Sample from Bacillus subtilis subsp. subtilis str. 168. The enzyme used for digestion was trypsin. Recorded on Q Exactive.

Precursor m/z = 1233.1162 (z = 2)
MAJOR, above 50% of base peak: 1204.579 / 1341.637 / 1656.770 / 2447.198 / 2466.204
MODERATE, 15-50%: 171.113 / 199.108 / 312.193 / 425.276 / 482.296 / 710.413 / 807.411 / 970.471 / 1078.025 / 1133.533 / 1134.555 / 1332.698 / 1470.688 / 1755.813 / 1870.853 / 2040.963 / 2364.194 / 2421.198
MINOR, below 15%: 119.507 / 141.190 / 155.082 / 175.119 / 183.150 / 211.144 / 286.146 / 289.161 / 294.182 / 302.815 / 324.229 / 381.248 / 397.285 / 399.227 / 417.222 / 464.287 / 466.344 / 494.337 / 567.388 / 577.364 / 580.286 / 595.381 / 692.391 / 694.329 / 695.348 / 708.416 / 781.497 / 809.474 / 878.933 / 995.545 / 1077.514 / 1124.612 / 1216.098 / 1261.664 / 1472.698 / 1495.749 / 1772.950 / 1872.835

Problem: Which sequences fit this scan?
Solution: TPILGLDVWEHAYYLNYQNR
Estimated confidence: 99%

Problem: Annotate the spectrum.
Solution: a2 (171.113), y1 (175.119), int. PI-CO (183.150), b2 (199.108), int. PI (211.144), y2 (289.161), b3-H2O (294.182), b3 (312.193), int. PIL (324.229), int. PILG (381.248), int. LGLD (399.227), y3 (417.222), b4 (425.276), b5-H2O (464.287), b5 (482.296), int. PILGL (494.337), a6 (567.388), b6-H2O (577.364), y4 (580.286), b6 (595.381), b7-H2O (692.391), y5 (694.329), b7 (710.413), y6 (807.411), b8 (809.474), y7 (970.471), b9 (995.545), y17(2+) (1077.514), b10 (1124.612), y8 (1133.533), y9 (1204.579), b11 (1261.664), b12 (1332.698), y10 (1341.637), y11 (1470.688), b13 (1495.749), y12 (1656.770), y13 (1755.813), y14 (1870.853), y16 (2040.963), y19 (2364.194)

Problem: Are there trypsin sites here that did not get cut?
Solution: Zero missed sites.

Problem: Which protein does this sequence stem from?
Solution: Superoxide dismutase [Mn] (sodA, P54375), residues 158 to 177.